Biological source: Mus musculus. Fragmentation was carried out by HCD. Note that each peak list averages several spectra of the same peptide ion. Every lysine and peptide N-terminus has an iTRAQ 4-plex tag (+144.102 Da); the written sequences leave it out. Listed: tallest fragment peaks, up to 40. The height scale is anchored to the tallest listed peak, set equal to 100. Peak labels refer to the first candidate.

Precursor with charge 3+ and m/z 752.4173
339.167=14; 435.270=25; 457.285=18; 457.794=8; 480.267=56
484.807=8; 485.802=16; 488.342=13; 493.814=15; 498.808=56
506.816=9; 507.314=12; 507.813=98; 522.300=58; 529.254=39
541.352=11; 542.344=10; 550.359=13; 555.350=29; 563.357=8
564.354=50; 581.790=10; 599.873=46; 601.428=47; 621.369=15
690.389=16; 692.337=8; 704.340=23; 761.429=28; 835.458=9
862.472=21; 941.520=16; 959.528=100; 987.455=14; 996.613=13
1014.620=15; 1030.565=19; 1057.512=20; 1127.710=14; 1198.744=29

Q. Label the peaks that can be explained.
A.
435.270: y3+
457.285: b7++
457.794: b7++ 13C
480.267: y9-H3PO4++
488.342: b2+
498.808: b8-H2O++
507.813: b8++
522.300: y4+
529.254: y9++
555.350: b9-H2O++
564.354: b9++
599.873: b10++
601.428: b3+
621.369: y5+
690.389: y6-H3PO4+
761.429: y7-H3PO4+
835.458: y17-H3PO4++
862.472: y8-H3PO4+
959.528: y9-H3PO4+
996.613: b8-H2O+
1014.620: b8+
1030.565: y10-H3PO4+
1057.512: y9+
1127.710: b9+
1198.744: b10+

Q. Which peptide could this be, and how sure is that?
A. AKIPGTGTLAPTAS(ph)VSGSK
Estimated confidence: firm, 98%

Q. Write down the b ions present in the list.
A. b2, b3, b7, b8, b9 and b10.

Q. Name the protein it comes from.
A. Reticulon-2 (Rtn2, O70622), residues 449 to 467.

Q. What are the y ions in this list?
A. y3, y4, y5 and y9.